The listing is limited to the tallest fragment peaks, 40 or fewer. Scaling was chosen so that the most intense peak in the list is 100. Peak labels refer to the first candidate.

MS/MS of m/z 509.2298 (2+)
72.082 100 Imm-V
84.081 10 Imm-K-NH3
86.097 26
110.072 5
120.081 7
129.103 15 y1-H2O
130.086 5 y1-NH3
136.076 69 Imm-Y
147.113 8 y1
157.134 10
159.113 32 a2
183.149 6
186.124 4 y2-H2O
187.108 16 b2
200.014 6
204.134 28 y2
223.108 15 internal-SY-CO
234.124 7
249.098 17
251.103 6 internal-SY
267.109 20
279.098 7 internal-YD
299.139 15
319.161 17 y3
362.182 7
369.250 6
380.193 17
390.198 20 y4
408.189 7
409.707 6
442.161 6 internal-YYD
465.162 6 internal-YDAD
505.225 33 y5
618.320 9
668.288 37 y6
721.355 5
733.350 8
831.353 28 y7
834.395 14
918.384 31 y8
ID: VSYYDADGK (99%)
Mods: none
Mass error: -0.0 ppm
Share of listed intensity explained: 71%
Cleavages seen: 8 of 8
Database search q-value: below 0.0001
Protein: ABC transporter, solute-binding protein (FUT82_03110, A0A0B7GVX3)
Position in protein: 215-223

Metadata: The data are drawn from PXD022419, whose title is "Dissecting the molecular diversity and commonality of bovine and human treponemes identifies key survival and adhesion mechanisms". The sample: organism: Treponema phagedenis; material: cell pellet. The protein sample was treated with trypsin for digestion. Source instrument: Q Exactive.